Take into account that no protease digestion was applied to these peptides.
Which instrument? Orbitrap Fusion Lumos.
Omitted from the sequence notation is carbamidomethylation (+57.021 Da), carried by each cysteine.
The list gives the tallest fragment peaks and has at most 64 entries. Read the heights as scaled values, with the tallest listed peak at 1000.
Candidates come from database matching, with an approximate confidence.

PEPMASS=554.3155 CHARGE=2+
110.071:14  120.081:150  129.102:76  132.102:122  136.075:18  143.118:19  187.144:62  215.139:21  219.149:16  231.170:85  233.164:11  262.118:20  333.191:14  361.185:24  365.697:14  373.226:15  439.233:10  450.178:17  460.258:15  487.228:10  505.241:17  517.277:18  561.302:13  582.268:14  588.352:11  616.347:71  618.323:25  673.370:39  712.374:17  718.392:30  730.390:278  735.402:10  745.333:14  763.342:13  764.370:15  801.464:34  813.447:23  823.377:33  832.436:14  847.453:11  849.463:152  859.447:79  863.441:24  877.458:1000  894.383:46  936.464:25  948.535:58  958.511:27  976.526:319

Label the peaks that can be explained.
  132.10 y1
  231.17 y2
  735.40 y8
  373.23 b3
  460.26 b4
  517.28 b5
  616.35 b6
  673.37 b7
  730.39 b8
  365.70 b8++
  877.46 b9
  439.23 b9++
  976.53 b10
  712.37 b8-H2O
  859.45 b9-H2O
  958.51 b10-H2O
  588.35 a6
  849.46 a9
  948.54 a10
  262.12 int(GGF)
  361.19 int(VGGF)
  120.08 Imm-F

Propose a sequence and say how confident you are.
KMLSGVGGFVL (prob. 99%)

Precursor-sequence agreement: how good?
A theoretical m/z of 554.3152 puts the error at +0.6 ppm.

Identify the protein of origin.
HLA class II histocompatibility antigen, DRB1 beta chain (HLA-DRB1, P01911, Homo sapiens), residues 227 to 237; number of other genes with the same peptide: 3.

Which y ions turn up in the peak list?
y1, y2 and y8.

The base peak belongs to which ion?
mz=877.458; ion=b9; description=the first 9 residues (KMLSGVGGF), charge 1+